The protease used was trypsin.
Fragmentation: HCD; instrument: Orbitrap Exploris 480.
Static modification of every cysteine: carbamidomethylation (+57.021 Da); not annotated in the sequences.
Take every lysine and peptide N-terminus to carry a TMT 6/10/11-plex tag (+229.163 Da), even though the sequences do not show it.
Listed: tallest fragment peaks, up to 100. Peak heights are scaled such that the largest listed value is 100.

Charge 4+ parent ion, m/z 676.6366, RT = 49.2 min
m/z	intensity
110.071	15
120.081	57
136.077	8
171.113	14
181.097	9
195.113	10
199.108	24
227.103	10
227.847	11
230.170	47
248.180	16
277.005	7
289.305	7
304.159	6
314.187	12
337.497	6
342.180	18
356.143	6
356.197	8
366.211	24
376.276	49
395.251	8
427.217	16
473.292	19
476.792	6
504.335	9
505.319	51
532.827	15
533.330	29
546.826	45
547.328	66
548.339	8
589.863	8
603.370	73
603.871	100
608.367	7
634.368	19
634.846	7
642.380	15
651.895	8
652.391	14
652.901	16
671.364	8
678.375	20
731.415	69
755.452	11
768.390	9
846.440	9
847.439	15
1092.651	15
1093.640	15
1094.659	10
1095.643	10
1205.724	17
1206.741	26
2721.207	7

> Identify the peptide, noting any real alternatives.
KSDVGFLPPFPTLDPEEK
Estimated confidence: very strong, 99%

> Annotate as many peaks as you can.
b7 2+ isotope 603.871
b7 2+ 603.370
y4 731.415
Imm-F 120.081
y2 505.319
y1 376.276
intact tag 230.170
b6 2+ 546.826
y4 2+ 366.211
int. PT 199.108
b5 2+ 473.292
y3 634.368
int. PPF 342.180
b7 1205.724
int. PTLD 427.217
b6 1092.651
int. PT-CO 171.113
int. PE 227.103
int. PP 195.113
y5 846.440
int. PT-H2O 181.097
b8 2+ 651.895
b3 2+ 395.251
int. PEE 356.143

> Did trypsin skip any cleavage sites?
missed=1; after K1.

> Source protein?
Afamin (AFM, P43652), residues 130 to 147.